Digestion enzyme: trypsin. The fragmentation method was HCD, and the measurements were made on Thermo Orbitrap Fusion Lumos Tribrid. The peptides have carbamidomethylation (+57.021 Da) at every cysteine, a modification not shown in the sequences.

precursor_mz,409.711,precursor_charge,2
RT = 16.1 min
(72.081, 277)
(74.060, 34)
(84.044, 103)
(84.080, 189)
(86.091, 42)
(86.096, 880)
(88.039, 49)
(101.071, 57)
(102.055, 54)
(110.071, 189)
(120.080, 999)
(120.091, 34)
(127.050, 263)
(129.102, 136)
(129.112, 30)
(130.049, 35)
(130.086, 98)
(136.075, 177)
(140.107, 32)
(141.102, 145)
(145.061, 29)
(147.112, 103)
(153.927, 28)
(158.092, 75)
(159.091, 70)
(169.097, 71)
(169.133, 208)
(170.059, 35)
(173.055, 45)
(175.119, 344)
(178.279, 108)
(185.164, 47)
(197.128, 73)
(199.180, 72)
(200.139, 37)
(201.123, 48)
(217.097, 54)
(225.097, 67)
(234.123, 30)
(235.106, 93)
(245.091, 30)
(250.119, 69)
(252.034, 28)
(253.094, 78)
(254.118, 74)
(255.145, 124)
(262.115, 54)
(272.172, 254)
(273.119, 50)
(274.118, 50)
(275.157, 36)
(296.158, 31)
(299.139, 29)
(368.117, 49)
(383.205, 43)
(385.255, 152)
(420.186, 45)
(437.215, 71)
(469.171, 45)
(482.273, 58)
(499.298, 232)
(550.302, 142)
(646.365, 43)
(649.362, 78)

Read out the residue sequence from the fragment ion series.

The precursor sits at m/z 409.711 with charge 2+, so the neutral mass is 817.407 Da.

Beginning at water plus a proton (19.018), read the y ions from the C-terminus:
y1 175.119: +156.101 = R
y2 272.172: +97.053 = P
y3 385.255: +113.083 = L/I
y4 499.298: +114.043 = N
y5 646.365: +147.067 = F
From the last y ion up to MH+: 172.05 = possibly D + G (order not shown)

The steps fix <172.05>FNLPR, where a mass stands for residues that they leave open. L is written for L/I.

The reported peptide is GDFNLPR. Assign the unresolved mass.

Gap 172.05 -> GD (172.048)
The whole peptide comes to 817.408 Da, against 817.407 measured.

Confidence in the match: 0.98
Ions assigned: 86.096 = imm(L/I); 88.039 = imm(D); 120.080 = imm(F); 129.112 = imm(R); 145.061 = a2; 158.092 = y1-NH3; 173.055 = b2; 175.119 = y1; 255.145 = y2-NH3; 272.172 = y2; 385.255 = y3; 482.273 = y4-NH3; 499.298 = y4; 646.365 = y5